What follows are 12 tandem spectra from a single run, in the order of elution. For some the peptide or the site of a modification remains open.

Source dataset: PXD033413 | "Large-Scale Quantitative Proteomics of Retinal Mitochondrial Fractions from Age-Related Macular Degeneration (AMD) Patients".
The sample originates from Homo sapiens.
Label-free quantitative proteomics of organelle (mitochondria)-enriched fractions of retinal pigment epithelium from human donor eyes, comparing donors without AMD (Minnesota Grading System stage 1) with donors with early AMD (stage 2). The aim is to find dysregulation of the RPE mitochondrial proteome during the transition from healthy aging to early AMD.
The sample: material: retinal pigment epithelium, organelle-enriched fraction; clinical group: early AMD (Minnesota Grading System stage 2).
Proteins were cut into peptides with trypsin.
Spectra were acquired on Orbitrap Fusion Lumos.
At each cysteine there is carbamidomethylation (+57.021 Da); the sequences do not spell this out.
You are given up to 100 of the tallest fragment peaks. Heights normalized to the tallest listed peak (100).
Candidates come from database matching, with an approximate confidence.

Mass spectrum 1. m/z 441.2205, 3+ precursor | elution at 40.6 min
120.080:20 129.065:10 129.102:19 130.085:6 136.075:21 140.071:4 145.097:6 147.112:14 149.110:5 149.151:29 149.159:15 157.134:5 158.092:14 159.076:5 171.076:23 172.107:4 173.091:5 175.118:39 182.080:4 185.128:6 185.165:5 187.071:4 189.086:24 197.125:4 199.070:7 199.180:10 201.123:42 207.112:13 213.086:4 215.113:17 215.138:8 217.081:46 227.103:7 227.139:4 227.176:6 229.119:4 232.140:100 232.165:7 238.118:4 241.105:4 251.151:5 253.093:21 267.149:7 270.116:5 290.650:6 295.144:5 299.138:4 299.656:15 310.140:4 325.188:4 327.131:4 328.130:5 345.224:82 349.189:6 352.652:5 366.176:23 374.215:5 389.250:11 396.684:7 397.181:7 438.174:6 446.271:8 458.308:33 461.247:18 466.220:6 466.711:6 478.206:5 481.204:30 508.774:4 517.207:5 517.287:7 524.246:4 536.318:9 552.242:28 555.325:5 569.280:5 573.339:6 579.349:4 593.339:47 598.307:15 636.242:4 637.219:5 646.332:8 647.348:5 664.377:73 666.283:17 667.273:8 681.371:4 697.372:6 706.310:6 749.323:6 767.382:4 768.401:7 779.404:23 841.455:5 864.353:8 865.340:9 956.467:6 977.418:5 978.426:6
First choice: DLHDANT(-h2o)DLIGR (possible) / DLHDANTD(-h2o)LIGR (possible)
Localization is not certain.
Protein's organism: Homo sapiens
Interpreted peaks for the leading candidate: 158.092 -> y1-NH3, 175.118 -> y1, 201.123 -> a2, 215.113 -> y2-NH3, 229.119 -> b2, 232.140 -> y2, 241.105 -> b4 2+, 345.224 -> y3, 366.176 -> b3, 438.174 -> int. HDAN, 458.308 -> y4, 481.204 -> b4, 524.246 -> a5, 552.242 -> b5, 555.325 -> y5-H2O, 573.339 -> y5, 666.283 -> b6, 749.323 -> b7, 841.455 -> y8, 864.353 -> b8, 956.467 -> y9, 977.418 -> b9

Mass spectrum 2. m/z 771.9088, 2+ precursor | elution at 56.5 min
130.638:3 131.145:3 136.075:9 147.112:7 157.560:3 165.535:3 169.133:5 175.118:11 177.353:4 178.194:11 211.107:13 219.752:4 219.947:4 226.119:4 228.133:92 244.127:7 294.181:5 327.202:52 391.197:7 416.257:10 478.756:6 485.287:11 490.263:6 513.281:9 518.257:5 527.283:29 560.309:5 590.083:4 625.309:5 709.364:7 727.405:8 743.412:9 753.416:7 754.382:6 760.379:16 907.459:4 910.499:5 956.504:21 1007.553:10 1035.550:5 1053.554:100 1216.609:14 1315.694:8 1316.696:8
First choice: VQVYPPVGAAS(fo)TPTK (unlikely) / VQVYPPVGAAST(fo)PTK (unlikely) / VQVYPPVGAASTPT(fo)K (unlikely)
Localization is not certain.
Interpreted peaks for the leading candidate: 136.075 -> immonium Y, 147.112 -> y1, 211.107 -> b2-NH3, 228.133 -> b2, 294.181 -> int. PPV, 327.202 -> b3, 391.197 -> int. QVY, 478.756 -> y10 2+, 490.263 -> b4, 527.283 -> y11 2+, 760.379 -> y8, 956.504 -> y10, 1035.550 -> y11-H2O, 1053.554 -> y11, 1216.609 -> y12, 1315.694 -> y13, 1316.696 -> y13 M+1

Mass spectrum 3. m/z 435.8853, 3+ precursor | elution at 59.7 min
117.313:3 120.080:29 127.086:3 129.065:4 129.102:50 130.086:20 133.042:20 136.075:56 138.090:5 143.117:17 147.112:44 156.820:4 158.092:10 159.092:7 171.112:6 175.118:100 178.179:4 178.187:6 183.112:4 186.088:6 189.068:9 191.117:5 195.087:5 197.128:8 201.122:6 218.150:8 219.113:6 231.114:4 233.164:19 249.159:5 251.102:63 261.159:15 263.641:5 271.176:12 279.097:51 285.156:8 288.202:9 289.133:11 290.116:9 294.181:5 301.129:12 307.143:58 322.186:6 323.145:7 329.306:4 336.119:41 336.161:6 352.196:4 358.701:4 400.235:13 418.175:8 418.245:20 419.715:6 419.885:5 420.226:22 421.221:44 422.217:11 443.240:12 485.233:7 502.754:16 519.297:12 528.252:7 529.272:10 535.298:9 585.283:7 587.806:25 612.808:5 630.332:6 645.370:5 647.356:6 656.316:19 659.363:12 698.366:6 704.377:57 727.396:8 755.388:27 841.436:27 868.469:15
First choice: MGLYHGQVLCK (confident)
Protein's organism: Homo sapiens
Interpreted peaks: 129.102 -> y1-H2O, 130.086 -> y1-NH3, 133.042 -> immonium C(cam), 136.075 -> immonium Y, 147.112 -> y1, 189.068 -> b2, 285.156 -> int. GQV, 289.133 -> y2-H2O, 290.116 -> y2-NH3, 307.143 -> y2, 323.145 -> int. HGQ, 420.226 -> y3, 421.221 -> y7 2+, 422.217 -> int. HGQV, 502.754 -> y8 2+, 519.297 -> y4, 587.806 -> y10 2+, 630.332 -> y5-NH3, 647.356 -> y5, 704.377 -> y6, 841.436 -> y7

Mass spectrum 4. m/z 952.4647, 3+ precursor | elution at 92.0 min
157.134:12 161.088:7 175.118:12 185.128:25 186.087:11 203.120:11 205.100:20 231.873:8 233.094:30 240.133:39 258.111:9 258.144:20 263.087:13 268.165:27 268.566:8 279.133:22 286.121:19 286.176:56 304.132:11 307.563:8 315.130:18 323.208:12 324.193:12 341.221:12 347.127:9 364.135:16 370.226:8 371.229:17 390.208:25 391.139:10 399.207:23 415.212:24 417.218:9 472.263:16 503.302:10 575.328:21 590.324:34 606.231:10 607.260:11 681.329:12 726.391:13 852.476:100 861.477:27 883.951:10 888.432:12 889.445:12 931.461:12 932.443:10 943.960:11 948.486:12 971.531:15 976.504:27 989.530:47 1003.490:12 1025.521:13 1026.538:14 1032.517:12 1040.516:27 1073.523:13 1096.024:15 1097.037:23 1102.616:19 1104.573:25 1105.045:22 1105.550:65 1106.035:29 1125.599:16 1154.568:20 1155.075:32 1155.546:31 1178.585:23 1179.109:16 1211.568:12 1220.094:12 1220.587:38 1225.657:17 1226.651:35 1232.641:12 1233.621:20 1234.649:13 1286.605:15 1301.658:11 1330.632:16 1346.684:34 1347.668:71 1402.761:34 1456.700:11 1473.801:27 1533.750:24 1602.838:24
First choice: LATMMVQ(deam)GQEYEAGGSVIHPLNLHMK (probable)
Protein's organism: Homo sapiens
Interpreted peaks: 157.134 -> a2, 185.128 -> b2, 186.087 -> int. AGG, 268.165 -> b3-H2O, 286.121 -> int. ATM-H2O, 286.176 -> b3, 304.132 -> int. ATM, 315.130 -> int. Q(deam)GQ, 364.135 -> int. TMM, 399.207 -> b4-H2O, 415.212 -> y3, 417.218 -> b4, 575.328 -> int. PLNLH, 852.476 -> y7, 989.530 -> y8, 1003.490 -> y18-NH3 2+, 1040.516 -> y19 2+, 1096.024 -> y20-H2O 2+, 1102.616 -> y9, 1105.045 -> y20 2+, 1154.568 -> y21 2+, 1155.075 -> y21 2+ M+1, 1155.546 -> b22-H2O 2+, 1211.568 -> y22-NH3 2+, 1220.094 -> y22 2+, 1402.761 -> y13, 1473.801 -> y14, 1602.838 -> y15

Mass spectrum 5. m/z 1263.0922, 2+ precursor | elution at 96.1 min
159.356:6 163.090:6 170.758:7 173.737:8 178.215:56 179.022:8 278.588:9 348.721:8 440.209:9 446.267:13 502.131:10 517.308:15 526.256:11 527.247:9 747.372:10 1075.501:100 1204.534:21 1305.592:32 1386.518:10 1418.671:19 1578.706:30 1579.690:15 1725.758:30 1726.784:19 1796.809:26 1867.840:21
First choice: LASGETVAAFCLTEPSSGS(fo)DAASIR (unlikely) / LASGETVAAFCLTEPSS(fo)GSDAASIR (unlikely) / LASGETVAAFCLTEPS(fo)SGSDAASIR (unlikely)
Localization is not certain.
Interpreted peaks for the leading candidate: 440.209 -> b5-H2O, 446.267 -> y4, 517.308 -> y5, 747.372 -> y7, 1075.501 -> y11, 1204.534 -> y12, 1305.592 -> y13, 1418.671 -> y14, 1578.706 -> y15, 1725.758 -> y16, 1796.809 -> y17, 1867.840 -> y18

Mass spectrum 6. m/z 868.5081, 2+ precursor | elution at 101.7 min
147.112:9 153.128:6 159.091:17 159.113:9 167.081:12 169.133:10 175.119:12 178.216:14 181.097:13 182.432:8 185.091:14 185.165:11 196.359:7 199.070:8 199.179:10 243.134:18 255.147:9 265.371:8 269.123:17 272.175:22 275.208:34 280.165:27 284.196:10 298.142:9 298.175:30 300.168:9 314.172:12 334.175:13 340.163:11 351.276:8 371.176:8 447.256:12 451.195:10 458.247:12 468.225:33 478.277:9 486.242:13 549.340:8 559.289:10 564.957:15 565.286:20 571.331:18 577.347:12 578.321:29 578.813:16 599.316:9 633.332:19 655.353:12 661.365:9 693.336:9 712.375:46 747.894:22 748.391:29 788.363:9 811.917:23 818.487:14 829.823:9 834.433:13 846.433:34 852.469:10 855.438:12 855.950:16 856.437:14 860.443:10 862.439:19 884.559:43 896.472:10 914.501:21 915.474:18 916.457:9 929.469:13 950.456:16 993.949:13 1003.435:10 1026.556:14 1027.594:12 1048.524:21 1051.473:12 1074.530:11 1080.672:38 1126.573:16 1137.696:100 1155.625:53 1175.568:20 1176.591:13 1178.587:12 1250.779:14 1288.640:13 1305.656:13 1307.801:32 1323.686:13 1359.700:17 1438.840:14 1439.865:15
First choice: PSIMGIGPVPAISGALKK (confident)
Protein's organism: Homo sapiens
Interpreted peaks: 147.112 -> y1, 167.081 -> b2-H2O, 185.091 -> b2, 275.208 -> y2, 280.165 -> b3-H2O, 298.175 -> b3, 468.225 -> b5-H2O, 486.242 -> b5, 599.316 -> b6, 852.469 -> b9, 884.559 -> y9, 1080.672 -> y11, 1137.696 -> y12, 1250.779 -> y13, 1307.801 -> y14, 1438.840 -> y15

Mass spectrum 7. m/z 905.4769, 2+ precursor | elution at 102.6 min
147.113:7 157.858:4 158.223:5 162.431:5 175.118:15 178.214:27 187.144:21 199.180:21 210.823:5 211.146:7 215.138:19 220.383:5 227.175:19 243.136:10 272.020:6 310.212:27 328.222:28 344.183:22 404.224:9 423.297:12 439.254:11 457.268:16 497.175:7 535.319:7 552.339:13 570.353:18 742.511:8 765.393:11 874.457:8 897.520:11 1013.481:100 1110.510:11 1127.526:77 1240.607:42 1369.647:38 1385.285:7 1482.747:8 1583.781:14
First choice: LITIEINPD(-h2o)CAAITQR (likely)
Interpreted peaks: 175.118 -> y1, 187.144 -> int. IT-CO, 199.180 -> a2, 215.138 -> int. IT, 227.175 -> b2, 243.136 -> int. IE, 310.212 -> b3-H2O, 328.222 -> b3, 344.183 -> int. TIE, 404.224 -> y3, 423.297 -> b4-H2O, 457.268 -> int. ITIE, 552.339 -> b5-H2O, 570.353 -> b5, 1013.481 -> y9, 1127.526 -> y10, 1240.607 -> y11, 1369.647 -> y12, 1583.781 -> y14

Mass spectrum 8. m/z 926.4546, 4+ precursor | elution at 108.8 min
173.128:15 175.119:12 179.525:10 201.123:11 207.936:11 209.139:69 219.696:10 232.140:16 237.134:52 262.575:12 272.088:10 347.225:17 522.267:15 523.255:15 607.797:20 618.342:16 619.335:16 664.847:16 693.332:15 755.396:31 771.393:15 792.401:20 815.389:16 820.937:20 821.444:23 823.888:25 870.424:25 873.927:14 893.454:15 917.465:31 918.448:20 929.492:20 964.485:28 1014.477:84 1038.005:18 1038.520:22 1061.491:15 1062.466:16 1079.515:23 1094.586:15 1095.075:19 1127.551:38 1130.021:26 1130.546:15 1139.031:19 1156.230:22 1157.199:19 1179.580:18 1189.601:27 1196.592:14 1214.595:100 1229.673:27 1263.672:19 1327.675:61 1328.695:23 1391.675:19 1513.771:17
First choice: HVGDLGNVTADKD(-h2o)GVADVSIEDSVISLSGDHCIIGR (unlikely) / HVGDLGNVTADKDGVAD(-h2o)VSIEDSVISLSGDHCIIGR (unlikely) / HVGDLGNVTAD(-h2o)KDGVADVSIEDSVISLSGDHCIIGR (unlikely)
Localization is not certain.
Protein's organism: Homo sapiens
Interpreted peaks for the leading candidate: 173.128 -> int. VT-CO, 175.119 -> y1, 201.123 -> int. VT, 209.139 -> a2, 232.140 -> y2, 237.134 -> b2, 522.267 -> b5, 607.797 -> y11 2+, 618.342 -> y5, 693.332 -> b7, 755.396 -> y6, 792.401 -> b8, 823.888 -> b17 2+, 870.424 -> y7, 893.454 -> b9, 964.485 -> b10, 1014.477 -> y9, 1038.005 -> b21 2+, 1061.491 -> b11-H2O, 1079.515 -> b11, 1127.551 -> y10, 1130.021 -> b23-H2O 2+, 1139.031 -> b23 2+, 1156.230 -> y34 3+, 1189.601 -> b12-H2O, 1196.592 -> y11-H2O, 1214.595 -> y11, 1327.675 -> y12, 1513.771 -> y14

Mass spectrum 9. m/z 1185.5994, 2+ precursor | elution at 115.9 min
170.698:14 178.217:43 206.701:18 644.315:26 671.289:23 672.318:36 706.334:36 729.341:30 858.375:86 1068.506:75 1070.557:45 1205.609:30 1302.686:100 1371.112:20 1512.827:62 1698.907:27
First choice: (pyro)-EIYFHGEPIPVTVTVTNNTEK (unlikely)
Interpreted peaks: 644.315 -> a5, 672.318 -> b5, 706.334 -> y6, 729.341 -> b6, 858.375 -> b7, 1068.506 -> b9, 1302.686 -> y12, 1512.827 -> y14, 1698.907 -> y16

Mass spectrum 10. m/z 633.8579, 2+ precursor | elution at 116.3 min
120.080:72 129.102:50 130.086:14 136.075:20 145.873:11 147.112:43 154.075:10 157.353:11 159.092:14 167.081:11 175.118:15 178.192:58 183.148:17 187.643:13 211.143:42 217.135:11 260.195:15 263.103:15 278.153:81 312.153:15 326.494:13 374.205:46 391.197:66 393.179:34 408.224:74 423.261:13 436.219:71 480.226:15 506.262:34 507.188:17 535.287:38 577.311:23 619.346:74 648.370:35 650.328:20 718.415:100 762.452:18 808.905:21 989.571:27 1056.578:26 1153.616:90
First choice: IPD(-h2o)QLVILDMK (probable)
Protein's organism: Homo sapiens
Interpreted peaks: 129.102 -> y1-H2O, 130.086 -> y1-NH3, 147.112 -> y1, 183.148 -> a2, 211.143 -> b2, 278.153 -> y2, 393.179 -> y3, 408.224 -> a4, 436.219 -> b4, 506.262 -> y4, 535.287 -> int. PD(-h2o)QLV, 577.311 -> y10 2+, 619.346 -> y5, 648.370 -> b6, 718.415 -> y6, 989.571 -> b9, 1056.578 -> y9, 1153.616 -> y10

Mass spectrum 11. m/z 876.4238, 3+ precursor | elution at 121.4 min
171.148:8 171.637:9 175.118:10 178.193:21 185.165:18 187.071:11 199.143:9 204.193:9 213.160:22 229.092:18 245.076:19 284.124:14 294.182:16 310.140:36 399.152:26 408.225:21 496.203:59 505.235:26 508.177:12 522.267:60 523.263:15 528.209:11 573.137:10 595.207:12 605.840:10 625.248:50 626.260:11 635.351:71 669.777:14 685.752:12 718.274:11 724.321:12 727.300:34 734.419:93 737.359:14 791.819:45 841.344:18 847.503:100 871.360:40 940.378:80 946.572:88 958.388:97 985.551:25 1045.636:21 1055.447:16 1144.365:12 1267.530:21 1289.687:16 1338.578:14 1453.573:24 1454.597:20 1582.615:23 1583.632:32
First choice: IYSHD(-h2o)GTDSPPDADEVVIVLNNFK (unlikely) / IYSHDGTD(-h2o)SPPDADEVVIVLNNFK (unlikely) / IYSHDGT(-h2o)DSPPDADEVVIVLNNFK (unlikely) / IYS(-h2o)HDGTDSPPDADEVVIVLNNFK (unlikely)
Localization is not certain.
Protein's organism: Homo sapiens
Interpreted peaks for the leading candidate: 171.148 -> int. VV-CO, 185.165 -> int. VI-CO, 187.071 -> int. DA, 199.143 -> int. VV, 213.160 -> int. VI, 229.092 -> int. NN, 245.076 -> int. DE, 284.124 -> int. PDA, 294.182 -> y2, 310.140 -> int. PPD, 399.152 -> int. PDAD, 408.225 -> y3, 496.203 -> int. PPDAD, 505.235 -> y4-NH3, 522.267 -> y4, 625.248 -> b12-H2O 2+, 635.351 -> y5, 669.777 -> b13 2+, 727.300 -> b14 2+, 734.419 -> y6, 791.819 -> b15 2+, 841.344 -> b16 2+, 847.503 -> y7, 871.360 -> b8, 940.378 -> b9-H2O, 946.572 -> y8, 958.388 -> b9, 1045.636 -> y9, 1055.447 -> b10, 1267.530 -> b12, 1289.687 -> y11, 1338.578 -> b13, 1453.573 -> b14, 1582.615 -> b15, 1583.632 -> b15 M+1

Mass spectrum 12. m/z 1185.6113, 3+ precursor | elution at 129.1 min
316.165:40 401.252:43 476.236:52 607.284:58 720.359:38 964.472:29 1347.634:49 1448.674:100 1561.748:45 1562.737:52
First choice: LKPAFIKPYGTVTAANSSFLTD(-h2o)GASAMLIMAEEK (unlikely) / LKPAFIKPYGTVTAANSSFLTDGAS(-h2o)AMLIMAEEK (unlikely)
Localization is not certain.
Interpreted peaks for the leading candidate: 316.165 -> int. PAF, 476.236 -> y4, 607.284 -> y5, 720.359 -> y6, 964.472 -> y8, 1347.634 -> y13, 1448.674 -> y14, 1561.748 -> y15